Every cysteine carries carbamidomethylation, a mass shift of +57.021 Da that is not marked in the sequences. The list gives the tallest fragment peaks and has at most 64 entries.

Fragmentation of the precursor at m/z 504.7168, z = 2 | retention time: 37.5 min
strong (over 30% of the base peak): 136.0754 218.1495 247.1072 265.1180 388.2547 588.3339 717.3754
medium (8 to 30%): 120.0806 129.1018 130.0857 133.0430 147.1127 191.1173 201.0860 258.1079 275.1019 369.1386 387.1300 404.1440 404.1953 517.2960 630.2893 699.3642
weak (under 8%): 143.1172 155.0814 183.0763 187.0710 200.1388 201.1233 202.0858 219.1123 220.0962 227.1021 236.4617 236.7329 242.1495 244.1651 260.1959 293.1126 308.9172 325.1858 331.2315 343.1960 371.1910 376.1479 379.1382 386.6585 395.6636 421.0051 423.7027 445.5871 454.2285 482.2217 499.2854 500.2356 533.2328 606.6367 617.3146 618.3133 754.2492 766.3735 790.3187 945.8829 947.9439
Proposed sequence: FACPECPK
Match confidence: near certain, 99%
Modifications: only the fixed ones; Formula: C43H65N11O13S2; Calculated monoisotopic mass: 1007.4205 Da; Mass error: -1.4 ppm; Intensity explained: 21%; Backbone bonds with an ion: 6 of 7; Species: Homo sapiens; Neutral mass: 1007.419 Da; Order taken from the database: F1-A2
Assignments: 120.0806 -> imm(F), 129.1018 -> y1-H2O, 130.0857 -> y1-NH3, 133.0430 -> imm(C(cam)), 147.1127 -> y1, 191.1173 -> a2, 219.1123 -> b2, 244.1651 -> y2, 379.1382 -> b3, 386.6585 -> y6-H2O²⁺, 395.6636 -> y6²⁺, 404.1953 -> y3, 533.2328 -> y4, 630.2893 -> y5, 790.3187 -> y6
Likely also present: EYEAEGIAK/2 at m/z 505.24, with 218.1495 -> y2, 293.1126 -> b2, 331.2315 -> y3, 388.2547 -> y4, 517.2960 -> y5, 588.3339 -> y6, 717.3754 -> y7

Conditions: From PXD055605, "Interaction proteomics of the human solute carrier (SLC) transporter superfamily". Species of origin: Homo sapiens. Sample details: strain: HEK 293 Jump In T-REx; material: cells; genotype: overexpression of strep-HA-tagged SLC15A3; treatment: doxycycline induction; dose: 1 µg/mL doxycycline; time: 24 h induction; medium: high-glucose DMEM with 10% FBS; extract: StrepTactin affinity purification. Enzyme used for proteolysis: trypsin. The measurements used Q Exactive as the mass spectrometer and HCD for fragmentation.